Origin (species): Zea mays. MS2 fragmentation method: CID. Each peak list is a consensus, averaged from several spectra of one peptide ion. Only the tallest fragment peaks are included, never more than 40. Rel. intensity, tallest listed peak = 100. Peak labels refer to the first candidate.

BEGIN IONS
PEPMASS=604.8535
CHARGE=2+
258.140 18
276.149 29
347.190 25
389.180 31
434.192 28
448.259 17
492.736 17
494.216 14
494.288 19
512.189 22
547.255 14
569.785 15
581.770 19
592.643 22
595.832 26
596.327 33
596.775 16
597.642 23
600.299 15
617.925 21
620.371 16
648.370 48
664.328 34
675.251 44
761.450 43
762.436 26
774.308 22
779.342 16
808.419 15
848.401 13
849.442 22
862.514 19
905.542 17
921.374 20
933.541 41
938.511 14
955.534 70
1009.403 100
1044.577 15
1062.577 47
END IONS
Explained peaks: 276.149: y2+ +EK, 347.190: y3+ +A, 955.534: y9+, 448.259: b4+, 648.370: b6+ +SL, 761.450: b7+ +L, 862.514: b8+ +T, 933.541: b9+ +A, 1062.577: b10+ +E, 258.140: y2-H2O+, 938.511: y9-NH3+, 1044.577: b10-H2O+, 620.371: a6+, 905.542: a9+, 595.832: precursor-H2O++, 596.327: precursor-NH3++
Possible identities:
  PRPPSLLTAEK [0.99]
Elemental formula: C54H93N15O16 | Explained intensity: 45% | Backbone bonds with an ion: 7 of 10